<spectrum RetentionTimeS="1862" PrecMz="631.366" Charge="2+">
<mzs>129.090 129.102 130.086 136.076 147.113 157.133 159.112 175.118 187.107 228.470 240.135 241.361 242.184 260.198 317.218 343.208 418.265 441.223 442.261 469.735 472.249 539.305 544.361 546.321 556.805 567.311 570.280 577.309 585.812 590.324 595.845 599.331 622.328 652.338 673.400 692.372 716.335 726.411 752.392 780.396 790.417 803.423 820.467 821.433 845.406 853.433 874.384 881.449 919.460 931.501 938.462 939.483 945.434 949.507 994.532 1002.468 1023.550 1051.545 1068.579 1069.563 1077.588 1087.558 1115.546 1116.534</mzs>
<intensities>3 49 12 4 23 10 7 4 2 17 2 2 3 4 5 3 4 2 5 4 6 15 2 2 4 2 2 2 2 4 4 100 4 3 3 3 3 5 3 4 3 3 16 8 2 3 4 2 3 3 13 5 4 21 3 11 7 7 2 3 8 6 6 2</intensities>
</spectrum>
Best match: ALKEFEQLRK (prob. 0.98)
PTMs: none | Molecular formula: C57H96N16O16 | Theoretical neutral mass: 1260.7190 Da | Protein match: U3 small nucleolar RNA-associated protein 14 homolog A (UTP14A, Q9BVJ6) | Protein positions: 264-273 | Organism: Homo sapiens | Measured neutral mass: 1260.717 Da | Stretches of unproven order: Q7-R9
Explained peaks: [(147.113, "y1"), (544.361, "y4"), (673.400, "y5"), (820.467, "y6"), (949.507, "y7"), (1077.588, "y8"), (539.305, "y8²⁺"), (595.845, "y9²⁺"), (442.261, "b4"), (129.102, "y1-H2O"), (130.086, "y1-NH3"), (931.501, "y7-H2O"), (157.133, "a2")]

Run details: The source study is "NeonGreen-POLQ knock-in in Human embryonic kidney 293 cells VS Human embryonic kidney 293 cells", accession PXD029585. Organism(s): Homo sapiens. Conditions of this sample: strain: HEK-293T; material: nuclear extract; extract: mNeonGreen-Trap immunoprecipitation. Digest: trypsin. Fragment spectra were generated by HCD and measured on Orbitrap Exploris 480.